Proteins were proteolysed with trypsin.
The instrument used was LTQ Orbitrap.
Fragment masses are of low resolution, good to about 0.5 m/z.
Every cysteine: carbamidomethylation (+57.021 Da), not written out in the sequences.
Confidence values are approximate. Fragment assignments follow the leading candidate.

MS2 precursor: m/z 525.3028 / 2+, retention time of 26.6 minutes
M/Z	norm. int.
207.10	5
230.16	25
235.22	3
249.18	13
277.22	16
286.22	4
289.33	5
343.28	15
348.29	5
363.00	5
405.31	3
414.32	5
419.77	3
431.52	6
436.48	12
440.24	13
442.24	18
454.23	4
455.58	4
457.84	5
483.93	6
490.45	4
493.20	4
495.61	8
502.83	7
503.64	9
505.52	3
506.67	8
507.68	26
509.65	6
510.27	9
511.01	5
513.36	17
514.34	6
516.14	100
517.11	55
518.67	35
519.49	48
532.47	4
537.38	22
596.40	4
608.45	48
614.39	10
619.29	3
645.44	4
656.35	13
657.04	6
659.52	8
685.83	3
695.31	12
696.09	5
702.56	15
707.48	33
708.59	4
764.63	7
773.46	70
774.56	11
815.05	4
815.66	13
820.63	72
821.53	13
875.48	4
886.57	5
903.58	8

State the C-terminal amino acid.
K, lysine.

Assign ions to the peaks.
y4: 431.52
y5 +T: 532.47
y6 +I: 645.44
y7 +G: 702.56
y8 +A: 773.46
b2 +IY: 277.22
b3 +A: 348.29
b4 +G: 405.31
b6 +IT: 619.29
b9 +NAV: 903.58
y4-NH3: 414.32
b9-NH3: 886.57
a2: 249.18
parent-H2O 2+: 516.14
y8 isotope: 774.56

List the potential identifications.
IYAGITNAVK, probability 99%

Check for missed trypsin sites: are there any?
None present.